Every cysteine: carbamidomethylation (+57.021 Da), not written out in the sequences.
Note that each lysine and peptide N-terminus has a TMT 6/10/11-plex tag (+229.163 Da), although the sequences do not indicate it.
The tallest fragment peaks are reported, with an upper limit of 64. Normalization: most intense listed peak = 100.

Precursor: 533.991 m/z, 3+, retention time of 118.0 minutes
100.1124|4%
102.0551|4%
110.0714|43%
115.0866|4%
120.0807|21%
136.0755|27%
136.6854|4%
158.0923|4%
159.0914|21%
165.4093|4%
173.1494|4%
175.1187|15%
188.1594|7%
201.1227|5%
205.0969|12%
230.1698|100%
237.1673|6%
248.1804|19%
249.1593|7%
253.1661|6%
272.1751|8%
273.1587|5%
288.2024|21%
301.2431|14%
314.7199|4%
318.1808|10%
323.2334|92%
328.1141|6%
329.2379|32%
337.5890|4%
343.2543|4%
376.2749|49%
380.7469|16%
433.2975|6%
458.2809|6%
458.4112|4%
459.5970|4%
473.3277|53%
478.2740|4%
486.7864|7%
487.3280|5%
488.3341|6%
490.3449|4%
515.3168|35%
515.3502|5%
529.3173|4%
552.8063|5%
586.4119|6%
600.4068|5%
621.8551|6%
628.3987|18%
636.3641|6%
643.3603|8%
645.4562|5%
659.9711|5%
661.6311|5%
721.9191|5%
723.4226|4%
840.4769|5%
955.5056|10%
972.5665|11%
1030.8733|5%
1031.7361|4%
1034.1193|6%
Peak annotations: 376.2749 = y1 +K | 645.4562 = y3 +LR | 323.2334 = y3²⁺ | 380.7469 = y4²⁺ +D | 972.5665 = y6 +PD | 486.7864 = y6²⁺ | 636.3641 = y8²⁺ +WI | 329.2379 = b1 +V | 515.3168 = b2 +W | 628.3987 = b3 +I | 840.4769 = b5 +PD | 955.5056 = b6 +D | 515.3502 = y2-NH3 | 314.7199 = y3-NH3²⁺ | 478.2740 = y6-NH3²⁺ | 301.2431 = a1 | 600.4068 = a3 | 328.1141 = internal PDD | 159.0914 = immonium W | 230.1698 = tag ion
Putative IDs:
* VWIPDDLRK, 99%
Modifications: only the fixed ones
Molecular formula: C69[13C]8H124N16[15N]2O18
Monoisotopic mass: 1598.9550 Da
Species: Mus musculus
Observed mass: 1598.951 Da
Residues whose order the peaks leave open: P4-D5, L7-R8

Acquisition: Organism of origin: Mus musculus. The peptides come from proteins digested with trypsin. Instrument: Q Exactive (fragmentation by HCD).